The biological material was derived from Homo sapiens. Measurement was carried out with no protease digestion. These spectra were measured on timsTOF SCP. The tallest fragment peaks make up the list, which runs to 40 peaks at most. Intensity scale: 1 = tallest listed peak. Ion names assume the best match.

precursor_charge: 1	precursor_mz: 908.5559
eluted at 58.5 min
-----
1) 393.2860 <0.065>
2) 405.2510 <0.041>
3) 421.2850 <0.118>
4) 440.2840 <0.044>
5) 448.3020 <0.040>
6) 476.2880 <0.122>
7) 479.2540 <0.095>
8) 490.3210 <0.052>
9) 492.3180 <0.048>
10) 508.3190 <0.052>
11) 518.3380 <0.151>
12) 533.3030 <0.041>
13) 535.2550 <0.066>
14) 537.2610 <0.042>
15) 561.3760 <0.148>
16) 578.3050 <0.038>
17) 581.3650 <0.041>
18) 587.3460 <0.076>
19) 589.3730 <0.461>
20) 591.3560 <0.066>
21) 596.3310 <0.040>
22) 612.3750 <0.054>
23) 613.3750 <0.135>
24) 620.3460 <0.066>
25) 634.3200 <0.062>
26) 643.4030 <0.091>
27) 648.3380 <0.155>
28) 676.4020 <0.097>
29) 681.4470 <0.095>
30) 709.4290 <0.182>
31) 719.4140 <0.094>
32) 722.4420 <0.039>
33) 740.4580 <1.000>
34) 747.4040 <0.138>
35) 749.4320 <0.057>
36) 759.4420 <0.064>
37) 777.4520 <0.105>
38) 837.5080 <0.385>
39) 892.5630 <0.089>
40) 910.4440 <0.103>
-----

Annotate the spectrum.
y7 (740.46), b6 (589.37), y8 (837.51), int(PPPLI) (518.34), a6 (561.38), b5 (476.29), int(PPLI) (421.29), b8 (777.45), b7 (676.40), y6 (643.40), b8-H2O (759.44), int(PPLIS) (508.32), int(PPPL) (405.25), y7-H2O (722.44)

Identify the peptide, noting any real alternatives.
APPPLISTL (confidence 0.90) / AKIYISTL (confidence 0.10)

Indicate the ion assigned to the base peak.
Peak at m/z 740.4580, assigned y7: the last 7 residues (PPLISTL), charge 1+.

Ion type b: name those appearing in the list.
b5, b6, b7 and b8.

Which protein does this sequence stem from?
Autism susceptibility gene 2 protein (AUTS2, Q8WXX7), residues 1219 to 1227.